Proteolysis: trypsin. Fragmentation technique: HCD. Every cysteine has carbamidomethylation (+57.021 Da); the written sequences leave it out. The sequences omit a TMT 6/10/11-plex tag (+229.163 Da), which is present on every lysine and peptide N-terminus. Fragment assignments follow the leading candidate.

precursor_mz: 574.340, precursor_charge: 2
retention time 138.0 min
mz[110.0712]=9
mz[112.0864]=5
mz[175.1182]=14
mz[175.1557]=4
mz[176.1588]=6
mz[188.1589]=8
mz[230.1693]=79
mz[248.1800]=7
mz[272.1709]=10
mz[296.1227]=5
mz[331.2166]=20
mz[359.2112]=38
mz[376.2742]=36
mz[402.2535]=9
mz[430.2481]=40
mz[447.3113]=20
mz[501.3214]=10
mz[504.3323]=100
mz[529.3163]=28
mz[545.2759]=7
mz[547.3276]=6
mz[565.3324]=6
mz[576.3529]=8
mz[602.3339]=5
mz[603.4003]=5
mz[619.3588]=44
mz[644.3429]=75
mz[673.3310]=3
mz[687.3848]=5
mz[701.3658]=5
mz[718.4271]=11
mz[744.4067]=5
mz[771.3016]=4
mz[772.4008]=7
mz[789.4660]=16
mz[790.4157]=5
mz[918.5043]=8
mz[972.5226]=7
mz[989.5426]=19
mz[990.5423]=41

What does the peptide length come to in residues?
The peptide has 7 residues.

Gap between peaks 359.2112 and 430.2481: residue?
The distance between the peaks is 71.0369, which fits the residue mass of alanine (A), 71.0371.

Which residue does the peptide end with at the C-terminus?
Lysine, K.

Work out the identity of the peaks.
y3 at 504.3323, whole tag at 230.1693, b4 at 644.3429, y4 at 619.3588, b2 at 430.2481, b1 at 359.2112, y1 at 376.2742, b3 at 529.3163, a1 at 331.2166, y2 at 447.3113, y6 at 789.4660, y5 at 718.4271, a3 at 501.3214, a2 at 402.2535, b6 at 772.4008, precursor-18^2 at 565.3324, b5 at 701.3658, y4-17 at 602.3339, a6 at 744.4067

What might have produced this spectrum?
#1 EAVN[+0.9840]GAK	99%

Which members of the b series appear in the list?
b1, b2, b3, b4, b5 and b6.

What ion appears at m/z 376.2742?
mz=376.2742; ion=y1; description=the last residue (K), charge 1+